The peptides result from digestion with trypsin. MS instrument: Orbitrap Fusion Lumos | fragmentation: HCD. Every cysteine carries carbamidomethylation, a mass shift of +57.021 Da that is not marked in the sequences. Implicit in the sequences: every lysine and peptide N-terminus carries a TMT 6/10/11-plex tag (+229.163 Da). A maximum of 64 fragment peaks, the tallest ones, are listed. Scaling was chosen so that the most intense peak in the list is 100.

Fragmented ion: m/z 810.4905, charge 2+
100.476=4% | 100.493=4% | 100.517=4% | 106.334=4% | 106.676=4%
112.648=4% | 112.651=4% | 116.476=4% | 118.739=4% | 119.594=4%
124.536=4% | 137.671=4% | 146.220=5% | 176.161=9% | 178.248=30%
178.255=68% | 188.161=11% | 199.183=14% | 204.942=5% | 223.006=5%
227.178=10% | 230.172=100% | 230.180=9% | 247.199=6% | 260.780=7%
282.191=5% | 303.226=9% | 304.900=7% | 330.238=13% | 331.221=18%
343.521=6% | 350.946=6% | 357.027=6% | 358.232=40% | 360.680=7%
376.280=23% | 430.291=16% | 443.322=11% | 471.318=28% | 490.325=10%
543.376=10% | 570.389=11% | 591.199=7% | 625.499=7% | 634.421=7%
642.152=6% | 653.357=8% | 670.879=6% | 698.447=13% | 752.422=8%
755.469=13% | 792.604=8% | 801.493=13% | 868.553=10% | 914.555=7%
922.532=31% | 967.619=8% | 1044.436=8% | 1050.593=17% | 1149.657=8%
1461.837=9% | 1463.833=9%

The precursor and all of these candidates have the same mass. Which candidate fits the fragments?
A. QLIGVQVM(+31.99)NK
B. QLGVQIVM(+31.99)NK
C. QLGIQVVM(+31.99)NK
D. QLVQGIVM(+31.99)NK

Option D, QLVQGIVM(+31.99)NK. Tally of matched b and y ions: 9 for A, 10 for B, 9 for C and 14 for D.

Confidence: fairly confident, 90%
Peak assignments: 230.172 (tag ion) | 358.232 (b1) | 922.532 (y6) | 471.318 (b2) | 376.280 (y1) | 1050.593 (y7) | 698.447 (b4) | 755.469 (b5) | 330.238 (a1) | 443.322 (a2) | 570.389 (b3) | 868.553 (b6) | 490.325 (y2) | 653.357 (y3) | 1149.657 (y8) | 752.422 (y4) | 967.619 (b7)